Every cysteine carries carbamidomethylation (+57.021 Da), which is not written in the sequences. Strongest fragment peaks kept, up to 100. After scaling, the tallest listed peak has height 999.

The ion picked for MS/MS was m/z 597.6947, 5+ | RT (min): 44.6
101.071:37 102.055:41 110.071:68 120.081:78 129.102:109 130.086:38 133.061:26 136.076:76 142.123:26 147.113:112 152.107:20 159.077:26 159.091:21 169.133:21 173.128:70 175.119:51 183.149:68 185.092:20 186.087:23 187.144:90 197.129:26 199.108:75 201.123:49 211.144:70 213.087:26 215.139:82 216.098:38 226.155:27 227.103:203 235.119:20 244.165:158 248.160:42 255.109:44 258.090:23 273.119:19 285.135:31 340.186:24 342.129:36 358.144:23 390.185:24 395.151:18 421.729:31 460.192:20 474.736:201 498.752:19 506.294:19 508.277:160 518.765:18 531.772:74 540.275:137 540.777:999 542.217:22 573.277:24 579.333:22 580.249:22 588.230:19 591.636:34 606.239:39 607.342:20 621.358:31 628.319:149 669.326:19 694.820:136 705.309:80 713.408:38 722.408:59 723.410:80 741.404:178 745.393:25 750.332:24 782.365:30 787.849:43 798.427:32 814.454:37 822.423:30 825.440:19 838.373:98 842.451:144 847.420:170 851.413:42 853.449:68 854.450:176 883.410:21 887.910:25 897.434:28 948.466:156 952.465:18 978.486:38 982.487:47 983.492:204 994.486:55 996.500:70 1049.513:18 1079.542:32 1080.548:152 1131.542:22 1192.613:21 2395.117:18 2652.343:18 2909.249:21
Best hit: LTESEHTVVLTVTGEPCHFPFQYHR
Conf.: 0.90
PTMs: only the fixed ones | Molecular formula: C134H198N36O40S | Mass error: +2.8 ppm | Intensity explained: 20% | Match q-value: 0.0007
Matched peaks: Q immonium 101.071, E immonium 102.055, H immonium 110.071, F immonium 120.081, Y immonium 136.076, y(1) 175.119, a(2) 187.144, b(2)-H2O 197.129, b(2) 215.139, b(9) 2+ 498.752, y(10) 2+ 694.820, y(11)-H2O 2+ 750.332, y(12) 2+ 787.849, y(13) 2+ 838.373, y(6) 847.420, y(14) 2+ 887.910, b(8) 897.434, b(9)-H2O 978.486, y(7) 994.486, b(9) 996.500, y(8) 1131.542, b(11)-H2O 1192.613

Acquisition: Cleaved with trypsin. MS used: Q Exactive HF-X.